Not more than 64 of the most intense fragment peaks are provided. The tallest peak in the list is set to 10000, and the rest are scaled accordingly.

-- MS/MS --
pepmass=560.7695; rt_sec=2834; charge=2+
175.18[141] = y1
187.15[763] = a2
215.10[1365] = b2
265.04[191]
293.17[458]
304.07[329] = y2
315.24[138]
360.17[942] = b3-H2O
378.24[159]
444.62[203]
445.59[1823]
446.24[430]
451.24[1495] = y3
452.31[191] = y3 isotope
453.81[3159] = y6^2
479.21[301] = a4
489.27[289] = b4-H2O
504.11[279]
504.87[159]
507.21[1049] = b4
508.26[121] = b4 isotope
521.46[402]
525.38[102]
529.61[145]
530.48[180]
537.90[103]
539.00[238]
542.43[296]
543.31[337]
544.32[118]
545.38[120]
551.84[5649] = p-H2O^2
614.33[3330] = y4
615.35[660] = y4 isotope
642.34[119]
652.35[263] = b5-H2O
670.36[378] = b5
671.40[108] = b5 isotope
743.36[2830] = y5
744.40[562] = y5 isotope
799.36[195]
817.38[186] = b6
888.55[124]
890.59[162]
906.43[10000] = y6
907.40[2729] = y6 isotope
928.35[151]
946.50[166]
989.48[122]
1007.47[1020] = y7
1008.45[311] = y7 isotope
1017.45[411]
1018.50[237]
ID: LTYEYFER (99%)
Modified residues: none
Calculated mass: 1119.5237 Da
Precursor mass error: +0.7 ppm
Matched intensity: 83%
Cleavages seen: 7 of 7
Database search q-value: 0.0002
From protein: Cytochrome bc complex cytochrome b subunit (FQA18_17560, A0A558G192)
Protein positions: 41-48
Observed mass: 1119.524 Da

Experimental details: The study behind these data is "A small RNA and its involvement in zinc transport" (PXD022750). Source organism: Haloferax volcanii. Proteins were cut into peptides with trypsin. For these measurements the instrument was LTQ Orbitrap Velos and fragmentation was done by CID. Fragment masses are of low resolution, good to about 0.5 m/z.